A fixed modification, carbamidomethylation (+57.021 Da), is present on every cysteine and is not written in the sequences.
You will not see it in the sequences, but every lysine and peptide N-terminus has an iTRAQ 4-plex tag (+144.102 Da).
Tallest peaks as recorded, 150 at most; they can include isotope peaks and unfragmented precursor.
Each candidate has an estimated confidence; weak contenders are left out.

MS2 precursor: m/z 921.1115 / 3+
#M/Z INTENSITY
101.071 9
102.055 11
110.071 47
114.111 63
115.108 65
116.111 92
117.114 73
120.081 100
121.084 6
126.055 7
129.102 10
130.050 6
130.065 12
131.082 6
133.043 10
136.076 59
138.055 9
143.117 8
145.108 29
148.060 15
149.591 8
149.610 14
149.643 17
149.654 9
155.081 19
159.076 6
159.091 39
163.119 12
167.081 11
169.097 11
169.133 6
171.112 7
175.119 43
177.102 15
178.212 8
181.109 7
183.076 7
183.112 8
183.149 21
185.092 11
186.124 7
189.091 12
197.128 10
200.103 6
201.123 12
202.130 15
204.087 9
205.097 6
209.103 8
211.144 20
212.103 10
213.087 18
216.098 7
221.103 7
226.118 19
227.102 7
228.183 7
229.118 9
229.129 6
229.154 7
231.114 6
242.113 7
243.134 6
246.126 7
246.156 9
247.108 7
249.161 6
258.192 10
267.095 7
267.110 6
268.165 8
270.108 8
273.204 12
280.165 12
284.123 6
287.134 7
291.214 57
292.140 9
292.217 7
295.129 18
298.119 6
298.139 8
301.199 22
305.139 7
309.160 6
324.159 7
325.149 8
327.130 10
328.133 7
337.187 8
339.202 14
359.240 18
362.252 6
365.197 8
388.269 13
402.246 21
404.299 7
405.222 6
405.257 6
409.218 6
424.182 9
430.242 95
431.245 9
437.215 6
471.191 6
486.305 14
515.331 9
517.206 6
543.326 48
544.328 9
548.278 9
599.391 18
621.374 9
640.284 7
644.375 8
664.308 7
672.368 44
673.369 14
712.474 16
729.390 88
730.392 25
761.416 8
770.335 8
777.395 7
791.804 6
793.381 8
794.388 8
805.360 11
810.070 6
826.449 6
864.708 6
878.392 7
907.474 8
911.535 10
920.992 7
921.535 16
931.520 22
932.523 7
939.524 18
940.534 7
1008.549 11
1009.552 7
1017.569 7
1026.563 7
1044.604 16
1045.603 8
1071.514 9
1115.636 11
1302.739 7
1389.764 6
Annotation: 120.081 (immonium F), 430.242 (b3), 116.111 (reporter ion), 729.390 (b6), 117.114 (reporter ion), 115.108 (reporter ion), 114.111 (reporter ion), 543.326 (b4), 110.071 (immonium H), 672.368 (b5), 159.091 (immonium W), 145.108 (whole tag), 730.392 (b6 M+1), 301.199 (b2), 402.246 (a3), 295.129 (y2), 939.524 (b8), 148.060 (y1), 202.130 (b1), 673.369 (b5 M+1), 273.204 (a2), 102.055 (immonium E), 1008.549 (b9-H2O), 911.535 (a8), 101.071 (immonium Q), 544.328 (b4 M+1), 515.331 (a4), 431.245 (b3 M+1), 1071.514 (y10-CH4SO), 268.165 (int. GPL), 644.375 (a5), 1009.552 (b9-H2O M+1), 287.134 (int. SAQ), 1026.563 (b9), 940.534 (b8 M+1), 826.449 (b7), 130.050 (y1-H2O), 121.084 (immonium F M+1), 517.206 (int. TNWD), 284.123 (int. EGP), 437.215 (int. DIAH)
Call: GVEIEGPLSAQTNWDIAHM[+15.9949]ISGFE (90%)
Modifications: oxidation on M19; Elemental formula: C119[13C]3H185N30[15N]O40S; Precursor mass error: -2.2 ppm; Bond coverage: 11 of 23; Measured neutral mass: 2760.313 Da; Stretches of unproven order: A10-G22

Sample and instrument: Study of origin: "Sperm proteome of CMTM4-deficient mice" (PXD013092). Species of origin: Mus musculus. Conditions of this sample: material: sperm; itraq mix: Cmtm4 knockout and wild type. Proteins were proteolysed with trypsin. The data come from Q Exactive.